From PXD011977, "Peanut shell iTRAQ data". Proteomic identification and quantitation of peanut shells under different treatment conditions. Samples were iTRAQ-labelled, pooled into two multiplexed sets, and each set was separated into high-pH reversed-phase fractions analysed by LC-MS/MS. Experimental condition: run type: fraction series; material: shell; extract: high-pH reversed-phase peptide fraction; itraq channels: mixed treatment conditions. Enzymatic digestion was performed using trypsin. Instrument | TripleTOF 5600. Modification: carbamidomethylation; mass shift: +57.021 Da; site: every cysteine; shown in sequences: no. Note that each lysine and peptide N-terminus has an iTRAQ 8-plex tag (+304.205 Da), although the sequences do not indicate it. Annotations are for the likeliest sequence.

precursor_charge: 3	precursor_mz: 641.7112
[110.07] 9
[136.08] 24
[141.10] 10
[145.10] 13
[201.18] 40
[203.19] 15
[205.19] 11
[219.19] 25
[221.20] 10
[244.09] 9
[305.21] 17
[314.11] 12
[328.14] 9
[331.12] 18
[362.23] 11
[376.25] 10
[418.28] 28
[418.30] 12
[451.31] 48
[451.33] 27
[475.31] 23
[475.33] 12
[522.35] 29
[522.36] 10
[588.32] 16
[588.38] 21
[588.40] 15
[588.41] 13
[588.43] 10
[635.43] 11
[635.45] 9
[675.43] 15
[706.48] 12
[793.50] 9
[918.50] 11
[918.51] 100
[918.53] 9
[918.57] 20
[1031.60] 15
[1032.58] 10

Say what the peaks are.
{"451.33": "y1 +K", "522.35": "y2 +A", "635.43": "y3 +L", "706.48": "y4 +A", "793.50": "y5 +S", "418.30": "b1 +L", "475.33": "b2 +G", "588.40": "b3 +I", "675.43": "b4 +S", "918.51": "b6 +QD", "1031.60": "b7 +I", "331.12": "SQD internal", "305.21": "cleaved tag"}

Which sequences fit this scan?
LGISQDIVSALAK [0.99]

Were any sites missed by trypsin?
No, none.

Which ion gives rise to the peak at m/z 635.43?
The peak at m/z 635.43 is the ion y3, which here means the last 3 residues (LAK), charge 1+.

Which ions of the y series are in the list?
y1, y2, y3, y4 and y5.